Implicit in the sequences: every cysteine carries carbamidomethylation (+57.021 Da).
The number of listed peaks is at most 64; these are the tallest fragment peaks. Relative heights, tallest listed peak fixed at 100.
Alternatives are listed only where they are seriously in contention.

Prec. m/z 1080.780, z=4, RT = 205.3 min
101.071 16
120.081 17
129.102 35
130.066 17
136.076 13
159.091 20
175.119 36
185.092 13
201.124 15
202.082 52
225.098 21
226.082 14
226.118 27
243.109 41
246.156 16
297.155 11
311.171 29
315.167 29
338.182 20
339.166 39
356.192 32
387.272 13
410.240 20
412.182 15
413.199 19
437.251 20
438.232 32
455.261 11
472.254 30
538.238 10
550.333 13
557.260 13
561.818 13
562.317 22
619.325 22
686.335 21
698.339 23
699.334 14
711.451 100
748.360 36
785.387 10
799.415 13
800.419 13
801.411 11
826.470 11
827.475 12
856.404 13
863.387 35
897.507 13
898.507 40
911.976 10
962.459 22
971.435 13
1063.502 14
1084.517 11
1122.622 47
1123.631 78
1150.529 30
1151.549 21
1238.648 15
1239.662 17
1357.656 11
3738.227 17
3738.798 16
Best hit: QNIVLPSDEKGELDLSLENLDLSKDCGSVSTVDEFPEAR isolated at M+1
Confidence in the match: 85%
Other contenders: something unlisted - 15%
Modifications: only the fixed ones; Molecular formula: C183H296N48O70S; Theoretical neutral mass: 4318.0799 Da; Matched intensity: 41%; Cleavages seen: 13 of 38; From protein: OTU domain-containing protein 4 (OTUD4, Q01804); Taxon: Homo sapiens; Order taken from the database: Q1-N2, L5-D8, E9-V29, P36-E37
Fragment ions: 243.109: b2 | 339.166: b3-NH3 | 175.119: y1 | 748.360: y6 | 863.387: y7 | 356.192: b3 | 438.232: b4-NH3 | 1150.529: y10 | 472.254: y4 | 315.167: internal-EKG | 619.325: y5 | 962.459: y8 | 1151.549: y31³⁺ | 225.098: b2-H2O | 338.182: b3-H2O | 437.251: b4-H2O | 120.081: immonium F | 101.071: a1 | 246.156: y2 | 1063.502: y9 | 226.082: b2-NH3 | 550.333: b5-H2O | 557.260: internal-PSDEK | 455.261: b4 | 297.155: internal-EKG-H2O

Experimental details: Organism: Homo sapiens. Experimental condition: strain: HUVEC (primary human umbilical vein endothelial cells); material: endothelial cells; treatment: interleukin 1-beta; extract: nuclear protein fraction; method: label-free DDA, Q Exactive. The proteins underwent trypsin digestion. The technique used to fragment the peptides was HCD.